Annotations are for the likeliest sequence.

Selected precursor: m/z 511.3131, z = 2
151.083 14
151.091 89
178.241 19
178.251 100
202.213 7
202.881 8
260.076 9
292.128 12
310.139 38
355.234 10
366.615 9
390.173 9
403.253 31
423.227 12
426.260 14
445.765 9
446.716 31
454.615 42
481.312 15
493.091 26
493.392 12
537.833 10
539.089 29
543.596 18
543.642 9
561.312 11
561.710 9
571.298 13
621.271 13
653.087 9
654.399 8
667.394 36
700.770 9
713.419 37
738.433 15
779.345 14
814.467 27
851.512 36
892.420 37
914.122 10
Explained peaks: [(355.23, "b4"), (426.26, "y7^2+"), (445.77, "b8^2+"), (481.31, "y4"), (654.40, "b6"), (667.39, "y5"), (738.43, "y6"), (851.51, "y7")]
Proposed sequence: VALAWLHVL (prob. 0.99)
Molecular formula: C51H80N12O10
Calculated monoisotopic mass: 1020.6120 Da
Precursor mass error: -0.4 ppm
Explained intensity: 17%
Backbone bonds with an ion: 6 of 8
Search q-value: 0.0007
Protein: SH3 domain and tetratricopeptide repeat-containing protein 1 (SH3TC1, Q8TE82)
Observed mass: 1020.612 Da

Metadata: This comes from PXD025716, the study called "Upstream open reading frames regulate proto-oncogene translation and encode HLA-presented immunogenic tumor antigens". The sample originates from Homo sapiens. No protease step here; the peptides were measured undigested. Fragmentation was carried out by CID.